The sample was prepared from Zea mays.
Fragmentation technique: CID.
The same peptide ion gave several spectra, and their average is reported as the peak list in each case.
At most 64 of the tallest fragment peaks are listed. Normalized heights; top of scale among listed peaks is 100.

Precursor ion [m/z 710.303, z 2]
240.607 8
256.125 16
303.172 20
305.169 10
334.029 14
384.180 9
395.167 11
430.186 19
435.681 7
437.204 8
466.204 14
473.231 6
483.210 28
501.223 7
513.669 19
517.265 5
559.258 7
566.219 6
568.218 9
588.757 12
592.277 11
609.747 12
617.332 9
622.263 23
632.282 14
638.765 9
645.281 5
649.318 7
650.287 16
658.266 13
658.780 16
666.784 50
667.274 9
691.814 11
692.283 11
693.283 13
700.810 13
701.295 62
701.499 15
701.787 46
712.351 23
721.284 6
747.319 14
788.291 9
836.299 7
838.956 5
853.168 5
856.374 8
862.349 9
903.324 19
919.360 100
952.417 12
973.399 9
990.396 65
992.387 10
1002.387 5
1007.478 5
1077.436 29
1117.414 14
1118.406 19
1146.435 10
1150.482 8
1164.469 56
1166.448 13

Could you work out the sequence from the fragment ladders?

The neutral mass calculated from the precursor m/z 710.303 and charge 2+ is 1418.591 Da.

y series, C-terminal residue first, counted from water plus a proton (19.018):
y2 303.172: +284.154 = possibly Q + R
y4 517.265: +214.093 = possibly D + V
y5 632.282: +115.017 = D
y6 747.319: +115.037 = D
y7 862.349: +115.030 = D
y8 919.360: +57.011 = G
y9 990.396: +71.036 = A
y10 1077.436: +87.040 = S
y11 1164.469: +87.033 = S
What is left from the last y ion to MH+: 255.13 = residues left unassigned

Beginning at a proton (1.007), read the b ions from the N-terminus:
b 256.125: +255.118 = residues left unassigned
b 430.186: +174.061 = possibly A + C, or S + S
b 501.223: +71.037 = A
b 788.291: +287.068 = residues left unassigned
b 903.324: +115.033 = D
b 1002.387: +99.063 = V
b 1117.414: +115.027 = D
Mass difference, last b ion to MH+ minus H2O: 284.17 = possibly Q + R

Putting the steps together: [255.118]SSAGDDDVD[284.154]. This is not a full sequence.

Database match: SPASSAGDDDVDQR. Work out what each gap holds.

255.118 = SPA (calculated 255.122)
284.154 = QR (calculated 284.160)
Its calculated mass is 1418.591 Da, and the precursor gives 1418.591.

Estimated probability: 0.99
Peak annotations:
- b3, 256.13
- y2, 303.17
- b5, 430.19
- a6, 473.23
- b6-H2O, 483.21
- b6, 501.22
- y4, 517.27
- y12-NH3^2, 609.75
- y5, 632.28
- y13-NH3^2, 658.27
- y13^2, 666.78
- y13^2+i, 667.27
- precursor-H2O^2, 701.30
- precursor-NH3^2, 701.79
- y6, 747.32
- b9, 788.29
- y7, 862.35
- b10, 903.32
- y8, 919.36
- y9, 990.40
- b11, 1002.39
- y10, 1077.44
- b12, 1117.41
- b12+i, 1118.41
- y11-H2O, 1146.44
- y11, 1164.47